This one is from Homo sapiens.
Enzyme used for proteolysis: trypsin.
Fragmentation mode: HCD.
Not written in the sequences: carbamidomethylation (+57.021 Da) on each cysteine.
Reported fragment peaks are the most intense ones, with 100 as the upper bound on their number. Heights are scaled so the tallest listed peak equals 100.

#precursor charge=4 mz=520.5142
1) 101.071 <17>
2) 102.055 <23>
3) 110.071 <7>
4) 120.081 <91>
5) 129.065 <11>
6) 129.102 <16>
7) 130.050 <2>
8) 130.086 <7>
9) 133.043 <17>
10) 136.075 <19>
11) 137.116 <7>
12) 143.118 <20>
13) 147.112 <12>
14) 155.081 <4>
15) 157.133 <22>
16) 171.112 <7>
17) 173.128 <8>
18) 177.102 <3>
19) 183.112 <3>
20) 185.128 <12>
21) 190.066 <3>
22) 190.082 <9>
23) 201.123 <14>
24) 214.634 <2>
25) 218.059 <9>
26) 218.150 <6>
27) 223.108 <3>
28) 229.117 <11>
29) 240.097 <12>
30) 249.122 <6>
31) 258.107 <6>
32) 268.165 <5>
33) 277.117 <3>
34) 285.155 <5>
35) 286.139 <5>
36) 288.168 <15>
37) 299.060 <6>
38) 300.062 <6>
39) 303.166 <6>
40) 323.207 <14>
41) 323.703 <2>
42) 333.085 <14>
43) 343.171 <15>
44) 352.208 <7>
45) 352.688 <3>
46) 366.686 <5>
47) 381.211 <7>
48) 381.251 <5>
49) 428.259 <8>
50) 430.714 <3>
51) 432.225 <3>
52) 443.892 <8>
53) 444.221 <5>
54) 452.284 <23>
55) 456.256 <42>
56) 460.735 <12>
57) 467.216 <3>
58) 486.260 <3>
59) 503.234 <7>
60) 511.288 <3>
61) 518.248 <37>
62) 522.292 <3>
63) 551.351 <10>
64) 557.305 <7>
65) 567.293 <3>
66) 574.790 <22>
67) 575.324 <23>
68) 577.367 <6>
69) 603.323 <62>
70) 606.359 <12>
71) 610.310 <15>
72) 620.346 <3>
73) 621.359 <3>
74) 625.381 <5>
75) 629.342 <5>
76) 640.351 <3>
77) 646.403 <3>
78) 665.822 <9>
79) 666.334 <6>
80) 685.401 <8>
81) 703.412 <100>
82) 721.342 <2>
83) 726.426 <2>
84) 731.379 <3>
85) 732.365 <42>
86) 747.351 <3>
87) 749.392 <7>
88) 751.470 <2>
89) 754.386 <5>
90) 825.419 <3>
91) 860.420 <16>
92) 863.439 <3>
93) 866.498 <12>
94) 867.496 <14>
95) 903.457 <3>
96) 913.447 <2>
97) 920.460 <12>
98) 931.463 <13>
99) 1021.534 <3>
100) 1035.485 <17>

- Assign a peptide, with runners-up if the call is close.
  ARDLFEQALDGCPPKYAK
Assignment confidence: 99%

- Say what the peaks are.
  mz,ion
703.412,y_6
120.081,imm F
603.323,b_5
732.365,b_6
456.256,b_4
518.248,y_9(2+)
102.055,imm E
575.324,a_5
574.790,y_10(2+)
157.133,int AL-28
136.075,imm Y
101.071,imm Q
133.043,imm C(cam)
1035.485,y_9
860.420,b_7
129.102,y_1-18
343.171,b_3
610.310,y_11(2+)
201.123,y_2-17
323.207,int PPK
333.085,int DGC
931.463,b_8
920.460,y_8
147.112,y_1
185.128,int AL
460.735,y_8(2+)
240.097,int EQ-18
606.359,y_5
229.117,int DL
218.059,int GC
665.822,y_12-17(2+)
428.259,a_4
130.086,y_1-17
381.211,y_3
352.208,y_6(2+)
557.305,int PPKYA
218.150,y_2
249.122,int FE-28
258.107,int EQ
286.139,int LDG
366.686,b_6(2+)
190.066,int GC-28
277.117,int FE
432.225,y_7(2+)
430.714,b_7(2+)
863.439,y_7
913.447,b_8-18

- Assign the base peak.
  The peak at m/z 703.412 belongs to y_6, i.e. the last 6 residues (PPKYAK), charge 1+.